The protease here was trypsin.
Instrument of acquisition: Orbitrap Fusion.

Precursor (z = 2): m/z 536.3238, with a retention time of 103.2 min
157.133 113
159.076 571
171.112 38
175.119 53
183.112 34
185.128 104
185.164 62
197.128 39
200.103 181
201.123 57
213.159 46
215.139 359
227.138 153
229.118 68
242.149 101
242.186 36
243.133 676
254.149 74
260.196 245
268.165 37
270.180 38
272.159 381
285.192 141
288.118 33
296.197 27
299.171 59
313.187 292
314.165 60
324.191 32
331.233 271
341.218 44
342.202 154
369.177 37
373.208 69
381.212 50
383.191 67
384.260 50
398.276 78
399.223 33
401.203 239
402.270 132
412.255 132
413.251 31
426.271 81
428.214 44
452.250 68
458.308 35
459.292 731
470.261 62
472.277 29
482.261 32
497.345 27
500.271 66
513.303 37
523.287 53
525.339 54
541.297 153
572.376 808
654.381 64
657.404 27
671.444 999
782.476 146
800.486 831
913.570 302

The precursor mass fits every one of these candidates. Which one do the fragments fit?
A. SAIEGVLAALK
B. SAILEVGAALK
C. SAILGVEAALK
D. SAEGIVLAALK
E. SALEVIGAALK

The answer is E. Looking at matched b and y ions, we get 9 for A, 8 for B, 7 for C, 6 for D and 12 for E.

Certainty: high
Fragment ions: AL-CO internal 157.13, b2 159.08, IG internal 171.11, AL internal 185.13, VI-CO internal 185.16, GAA internal 200.10, EV-CO internal 201.12, VI internal 213.16, LE-CO internal 215.14, EV internal 229.12, IGA internal 242.15, y2-H2O 242.19, LE internal 243.13, b3-H2O 254.15, y2 260.20, VIG internal 270.18, b3 272.16, IGAA internal 313.19, LEV-H2O internal 324.19, y3 331.23, VIGA internal 341.22, LEV internal 342.20, a4 373.21, b4-H2O 383.19, y4-H2O 384.26, EVIG internal 399.22, b4 401.20, y4 402.27, y5 459.29, a5 472.28, b5-H2O 482.26, b5 500.27, y6 572.38, y7 671.44, y8-H2O 782.48, y8 800.49, y9 913.57